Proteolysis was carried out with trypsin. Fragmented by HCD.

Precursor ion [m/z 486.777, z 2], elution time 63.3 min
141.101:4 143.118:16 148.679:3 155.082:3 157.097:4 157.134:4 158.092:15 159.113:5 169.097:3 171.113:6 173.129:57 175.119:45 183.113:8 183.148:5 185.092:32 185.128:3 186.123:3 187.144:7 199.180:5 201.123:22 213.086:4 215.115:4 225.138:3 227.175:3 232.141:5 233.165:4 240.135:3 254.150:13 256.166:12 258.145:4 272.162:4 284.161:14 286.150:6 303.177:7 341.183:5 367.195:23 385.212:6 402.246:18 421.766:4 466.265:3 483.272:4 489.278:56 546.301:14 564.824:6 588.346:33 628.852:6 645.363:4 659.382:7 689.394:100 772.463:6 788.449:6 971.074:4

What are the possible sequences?
(+42.01)-AAVTVSVAGR - secure, 99%

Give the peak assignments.
y7 = 689.394; internal VT-CO = 173.129; y5 = 489.278; y1 = 175.119; y6 = 588.346; b2 = 185.092; b4-H2O = 367.195; internal VT = 201.123; y4 = 402.246; internal AV-CO = 143.118; y1-NH3 = 158.092; b3 = 284.161; internal AVT-H2O = 254.150; a3 = 256.166; internal VT-H2O = 183.113; y3 = 303.177; y3-NH3 = 286.150; internal AV = 171.113; b4 = 385.212; y2 = 232.141; a2 = 157.097; internal SVA = 258.145; y2-NH3 = 215.115; internal AVT = 272.162; b5-H2O = 466.265; internal SVA-H2O = 240.135

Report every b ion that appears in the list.
b2, b3 and b4.

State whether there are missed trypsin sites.
Zero.

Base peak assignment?
The ion at m/z 689.394 is y7, corresponding to the last 7 residues (TVSVAGR), charge 1+.

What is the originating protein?
Myosin heavy chain 14 (MYH14, A0A9L0STC4), residues 83 to 92.